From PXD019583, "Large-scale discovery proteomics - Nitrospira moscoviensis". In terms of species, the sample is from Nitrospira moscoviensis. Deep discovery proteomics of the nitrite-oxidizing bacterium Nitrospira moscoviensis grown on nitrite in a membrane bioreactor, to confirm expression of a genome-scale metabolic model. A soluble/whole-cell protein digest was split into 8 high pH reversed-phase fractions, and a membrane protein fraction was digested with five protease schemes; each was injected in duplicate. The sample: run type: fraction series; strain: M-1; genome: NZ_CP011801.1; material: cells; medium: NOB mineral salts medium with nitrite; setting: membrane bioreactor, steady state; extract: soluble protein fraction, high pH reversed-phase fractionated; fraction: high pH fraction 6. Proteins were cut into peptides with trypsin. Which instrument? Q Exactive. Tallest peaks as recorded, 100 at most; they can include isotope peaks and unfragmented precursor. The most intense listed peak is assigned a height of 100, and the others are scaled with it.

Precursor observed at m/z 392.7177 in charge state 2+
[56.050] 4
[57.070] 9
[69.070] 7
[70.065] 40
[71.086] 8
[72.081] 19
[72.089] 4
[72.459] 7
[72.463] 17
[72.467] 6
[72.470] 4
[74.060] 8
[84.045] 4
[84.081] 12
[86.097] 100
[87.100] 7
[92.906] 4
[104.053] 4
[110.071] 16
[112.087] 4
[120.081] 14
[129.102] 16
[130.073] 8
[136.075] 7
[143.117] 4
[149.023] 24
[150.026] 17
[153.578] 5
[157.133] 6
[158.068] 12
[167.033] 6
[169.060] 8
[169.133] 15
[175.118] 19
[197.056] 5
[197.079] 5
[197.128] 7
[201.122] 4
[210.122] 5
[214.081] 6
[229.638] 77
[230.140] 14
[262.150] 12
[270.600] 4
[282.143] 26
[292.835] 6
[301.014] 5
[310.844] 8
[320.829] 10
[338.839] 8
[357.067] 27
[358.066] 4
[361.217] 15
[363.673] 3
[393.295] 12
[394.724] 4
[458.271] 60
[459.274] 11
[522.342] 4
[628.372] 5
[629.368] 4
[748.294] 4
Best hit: [-17.0265]-QGLSIQR, probability 0.80
Assignments: Imm-L/I at 86.10, b3 at 282.14, y1 at 175.12, b2 at 169.06, Imm-L/I M+1 at 87.10, Imm-R-NH3 at 112.09, a1 at 84.05